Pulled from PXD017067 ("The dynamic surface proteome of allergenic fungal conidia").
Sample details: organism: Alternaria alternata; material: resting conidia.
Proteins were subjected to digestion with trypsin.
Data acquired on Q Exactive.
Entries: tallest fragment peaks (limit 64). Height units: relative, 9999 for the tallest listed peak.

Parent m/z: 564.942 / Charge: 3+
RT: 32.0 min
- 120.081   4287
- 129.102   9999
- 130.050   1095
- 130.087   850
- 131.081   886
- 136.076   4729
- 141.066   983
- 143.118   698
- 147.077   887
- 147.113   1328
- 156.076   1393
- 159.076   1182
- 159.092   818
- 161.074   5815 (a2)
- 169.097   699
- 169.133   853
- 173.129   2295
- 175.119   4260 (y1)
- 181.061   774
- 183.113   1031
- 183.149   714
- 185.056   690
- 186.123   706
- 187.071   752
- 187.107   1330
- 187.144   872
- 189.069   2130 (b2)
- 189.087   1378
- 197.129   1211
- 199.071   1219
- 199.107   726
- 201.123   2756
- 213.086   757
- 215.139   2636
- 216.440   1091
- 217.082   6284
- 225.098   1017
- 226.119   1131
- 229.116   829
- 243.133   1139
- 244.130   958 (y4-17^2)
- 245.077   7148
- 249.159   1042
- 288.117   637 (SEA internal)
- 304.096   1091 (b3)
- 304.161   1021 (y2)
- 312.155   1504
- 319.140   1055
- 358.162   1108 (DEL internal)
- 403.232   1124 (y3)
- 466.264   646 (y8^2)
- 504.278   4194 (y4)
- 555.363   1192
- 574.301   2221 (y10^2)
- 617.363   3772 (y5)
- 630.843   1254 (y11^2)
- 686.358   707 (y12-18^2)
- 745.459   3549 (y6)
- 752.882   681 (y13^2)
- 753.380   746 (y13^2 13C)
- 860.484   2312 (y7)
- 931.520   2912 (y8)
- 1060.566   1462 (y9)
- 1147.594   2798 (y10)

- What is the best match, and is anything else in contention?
  GMDELSEADKLTVER (99%)

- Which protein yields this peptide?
  ATP synthase subunit beta (AA0117_g4735, A0A177DF81, Alternaria alternata), residues 429 to 443; the same sequence is also encoded elsewhere (other genes: 3).